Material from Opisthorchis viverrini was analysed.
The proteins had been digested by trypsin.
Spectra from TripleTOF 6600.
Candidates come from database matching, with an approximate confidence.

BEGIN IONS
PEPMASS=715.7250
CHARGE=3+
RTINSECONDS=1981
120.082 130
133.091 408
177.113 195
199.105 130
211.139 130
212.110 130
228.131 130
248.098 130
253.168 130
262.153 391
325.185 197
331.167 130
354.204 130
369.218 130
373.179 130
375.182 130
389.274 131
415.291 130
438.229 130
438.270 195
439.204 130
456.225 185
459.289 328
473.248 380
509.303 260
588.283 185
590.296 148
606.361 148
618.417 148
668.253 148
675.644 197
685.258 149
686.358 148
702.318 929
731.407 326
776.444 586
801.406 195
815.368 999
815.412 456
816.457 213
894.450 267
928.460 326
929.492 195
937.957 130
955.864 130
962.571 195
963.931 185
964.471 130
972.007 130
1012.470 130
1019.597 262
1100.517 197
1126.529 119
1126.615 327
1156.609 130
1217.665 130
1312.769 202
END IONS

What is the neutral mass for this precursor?
The neutral mass is 2144.153 Da, from (m/z − 1.00728) × 3.

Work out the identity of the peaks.
y5 (473.248), y6 (588.283), y7 (702.318), y8 (815.412), b3 (325.185), b4 (438.270), b5 (509.303), b6 (606.361), b10 (962.571), b11 (1019.597), b13 (1217.665), y5-NH3 (456.225), b14-H2O (1312.769)

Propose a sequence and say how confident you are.
NPLLAPIGVSGPTILNDGPSGR
Probability correct: 99%